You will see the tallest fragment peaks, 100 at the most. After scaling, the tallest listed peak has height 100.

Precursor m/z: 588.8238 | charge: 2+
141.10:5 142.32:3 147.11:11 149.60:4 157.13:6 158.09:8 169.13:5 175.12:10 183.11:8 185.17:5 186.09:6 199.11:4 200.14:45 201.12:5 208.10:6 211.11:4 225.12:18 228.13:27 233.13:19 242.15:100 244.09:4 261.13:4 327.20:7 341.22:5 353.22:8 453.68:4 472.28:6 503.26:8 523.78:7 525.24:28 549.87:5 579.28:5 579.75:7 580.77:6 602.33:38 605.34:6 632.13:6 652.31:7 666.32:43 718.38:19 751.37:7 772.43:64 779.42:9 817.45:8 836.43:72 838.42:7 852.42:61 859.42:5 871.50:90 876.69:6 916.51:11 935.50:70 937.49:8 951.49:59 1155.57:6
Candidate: IQVGISSAM(+15.99)VR [99%]
PTMs: oxidation on M9; Molecular formula: C49H89N15O16S; Theoretical neutral mass: 1175.6332 Da; Mass error: -0.2 ppm; Intensity explained: 52%; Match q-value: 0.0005; Protein match: Transketolase (B9G79_02120, A0A1Z3N4N1); Protein positions: 352-362; Species: Bdellovibrio bacteriovorus; Neutral mass: 1175.633 Da; Stretches of unproven order: I1-Q2, S6-V10
Labelled peaks:
* 158.09 = y(1)-NH3
* 175.12 = y(1)
* 225.12 = b(2)-NH3
* 242.15 = b(2)
* 341.22 = b(3)
* 602.33 = y(6)-CH4SO
* 666.32 = y(6)
* 772.43 = y(8)-CH4SO
* 779.42 = y(7)
* 836.43 = y(8)
* 871.50 = y(9)-CH4SO
* 935.50 = y(9)

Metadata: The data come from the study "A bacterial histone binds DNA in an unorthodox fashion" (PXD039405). Digested with trypsin. Note that fragmentation was by HCD.